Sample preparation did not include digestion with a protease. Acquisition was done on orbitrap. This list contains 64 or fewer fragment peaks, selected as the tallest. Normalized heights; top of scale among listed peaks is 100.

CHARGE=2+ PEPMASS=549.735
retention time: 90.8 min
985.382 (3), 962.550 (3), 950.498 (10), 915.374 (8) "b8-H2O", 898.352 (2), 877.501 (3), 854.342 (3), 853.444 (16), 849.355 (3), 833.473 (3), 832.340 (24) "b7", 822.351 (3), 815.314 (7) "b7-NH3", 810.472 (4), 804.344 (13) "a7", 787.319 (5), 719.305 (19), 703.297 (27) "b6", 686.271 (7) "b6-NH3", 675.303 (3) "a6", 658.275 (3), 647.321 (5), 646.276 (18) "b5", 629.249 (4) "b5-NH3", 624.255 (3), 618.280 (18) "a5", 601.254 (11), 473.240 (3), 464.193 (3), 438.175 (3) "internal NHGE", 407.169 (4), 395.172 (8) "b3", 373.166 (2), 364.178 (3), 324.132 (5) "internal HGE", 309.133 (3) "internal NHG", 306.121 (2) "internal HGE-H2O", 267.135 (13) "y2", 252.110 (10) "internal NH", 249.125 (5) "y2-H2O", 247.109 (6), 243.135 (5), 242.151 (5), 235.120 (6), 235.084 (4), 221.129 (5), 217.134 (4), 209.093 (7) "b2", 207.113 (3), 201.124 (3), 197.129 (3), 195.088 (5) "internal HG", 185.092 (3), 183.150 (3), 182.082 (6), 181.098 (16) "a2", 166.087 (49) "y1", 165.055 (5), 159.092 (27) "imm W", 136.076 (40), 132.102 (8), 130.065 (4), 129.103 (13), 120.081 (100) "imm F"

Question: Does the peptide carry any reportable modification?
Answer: Modified: yes (cyclisation to pyroglutamate on the N-terminus).

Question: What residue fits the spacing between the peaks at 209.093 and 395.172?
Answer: A difference of 186.079 is observed; it matches tryptophan (W), residue mass 186.079.

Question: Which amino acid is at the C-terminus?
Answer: Phenylalanine, written F.

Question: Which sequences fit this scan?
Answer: (-17.03)-QPWNHGETF (0.99)

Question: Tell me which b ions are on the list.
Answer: b2, b3, b5, b6 and b7.

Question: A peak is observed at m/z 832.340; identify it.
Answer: At m/z 832.340: b7, corresponding to the first 7 residues (QPWNHGE), charge 1+.

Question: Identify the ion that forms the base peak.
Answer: The peak at m/z 120.081 is imm F: the immonium ion of phenylalanine.